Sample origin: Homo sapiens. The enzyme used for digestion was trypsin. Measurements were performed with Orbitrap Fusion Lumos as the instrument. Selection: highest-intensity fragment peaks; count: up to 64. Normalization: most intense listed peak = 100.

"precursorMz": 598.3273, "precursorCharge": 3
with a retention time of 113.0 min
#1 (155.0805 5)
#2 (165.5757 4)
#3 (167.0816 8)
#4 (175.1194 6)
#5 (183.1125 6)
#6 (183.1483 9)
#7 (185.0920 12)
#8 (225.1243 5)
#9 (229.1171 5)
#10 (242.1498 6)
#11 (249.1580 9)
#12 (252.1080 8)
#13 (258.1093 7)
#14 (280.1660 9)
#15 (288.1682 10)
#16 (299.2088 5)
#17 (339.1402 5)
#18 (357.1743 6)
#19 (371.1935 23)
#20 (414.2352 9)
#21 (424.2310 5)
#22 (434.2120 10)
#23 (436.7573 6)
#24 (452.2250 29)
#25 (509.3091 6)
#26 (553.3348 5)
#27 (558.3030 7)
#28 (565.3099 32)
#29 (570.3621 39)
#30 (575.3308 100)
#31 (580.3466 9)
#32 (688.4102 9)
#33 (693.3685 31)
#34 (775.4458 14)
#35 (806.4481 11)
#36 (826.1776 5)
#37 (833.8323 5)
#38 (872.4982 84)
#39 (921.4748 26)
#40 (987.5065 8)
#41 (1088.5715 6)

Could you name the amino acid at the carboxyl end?
Arginine (R)

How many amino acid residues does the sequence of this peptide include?
Number of residues: 16.

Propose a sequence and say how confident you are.
HNSILQLDPSIPGVFR (confidence 99%)

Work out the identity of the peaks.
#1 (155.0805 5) [internal-PG]
#2 (165.5757 4) [n/a]
#3 (167.0816 8) [internal-PS-H2O]
#4 (175.1194 6) [y1]
#5 (183.1125 6) [n/a]
#6 (183.1483 9) [n/a]
#7 (185.0920 12) [internal-PS]
#8 (225.1243 5) [n/a]
#9 (229.1171 5) [internal-LD]
#10 (242.1498 6) [internal-LQ]
#11 (249.1580 9) [n/a]
#12 (252.1080 8) [b2]
#13 (258.1093 7) [n/a]
#14 (280.1660 9) [n/a]
#15 (288.1682 10) [y5^2]
#16 (299.2088 5) [n/a]
#17 (339.1402 5) [b3]
#18 (357.1743 6) [internal-QLD]
#19 (371.1935 23) [n/a]
#20 (414.2352 9) [n/a]
#21 (424.2310 5) [a4]
#22 (434.2120 10) [b4-H2O]
#23 (436.7573 6) [y8^2]
#24 (452.2250 29) [b4]
#25 (509.3091 6) [n/a]
#26 (553.3348 5) [n/a]
#27 (558.3030 7) [y5-NH3]
#28 (565.3099 32) [b5]
#29 (570.3621 39) [n/a]
#30 (575.3308 100) [y5]
#31 (580.3466 9) [n/a]
#32 (688.4102 9) [y6]
#33 (693.3685 31) [b6]
#34 (775.4458 14) [y7]
#35 (806.4481 11) [b7]
#36 (826.1776 5) [n/a]
#37 (833.8323 5) [n/a]
#38 (872.4982 84) [y8]
#39 (921.4748 26) [b8]
#40 (987.5065 8) [n/a]
#41 (1088.5715 6) [n/a]

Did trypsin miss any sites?
Zero missed sites.

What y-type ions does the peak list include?
y1, y5, y6, y7 and y8.

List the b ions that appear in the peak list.
b2, b3, b4, b5, b6, b7 and b8.

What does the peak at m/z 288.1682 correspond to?
That's y5^2 at m/z 288.1682, in other words the last 5 residues (PGVFR), charge 2+.